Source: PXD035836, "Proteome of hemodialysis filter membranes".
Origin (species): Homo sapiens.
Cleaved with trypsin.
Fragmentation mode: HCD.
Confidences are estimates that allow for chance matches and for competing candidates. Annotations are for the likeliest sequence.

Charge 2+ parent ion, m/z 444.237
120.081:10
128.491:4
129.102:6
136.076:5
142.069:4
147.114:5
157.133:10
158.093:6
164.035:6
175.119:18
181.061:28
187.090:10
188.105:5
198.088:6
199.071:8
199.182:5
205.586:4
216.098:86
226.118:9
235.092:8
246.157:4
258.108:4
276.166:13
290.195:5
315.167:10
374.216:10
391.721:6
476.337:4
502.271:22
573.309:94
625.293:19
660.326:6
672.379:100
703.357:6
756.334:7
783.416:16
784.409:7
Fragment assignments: 175.119 [y1 +R]; 246.157 [y2 +A]; 374.216 [y3 +Q]; 502.271 [y4 +Q]; 573.309 [y5 +A]; 672.379 [y6 +V]; 216.098 [b2 +SQ]; 315.167 [b3 +V]; 158.093 [y1-NH3]; 783.416 [y7-NH3]; 198.088 [b2-H2O]; 199.071 [b2-NH3]; 625.293 [b6-NH3]; 188.105 [a2]
Suggested sequence: SQVAQQAR
Reliability: very strong
Formula: C35H62N14O13 | Theoretical neutral mass: 886.4621 Da | Intensity explained: 70% | Bond coverage: 6 of 7 | Protein: Apolipoprotein C-III (APOC3, P02656) | Location: 53-60 | Peptide ends: one end was not made by the enzyme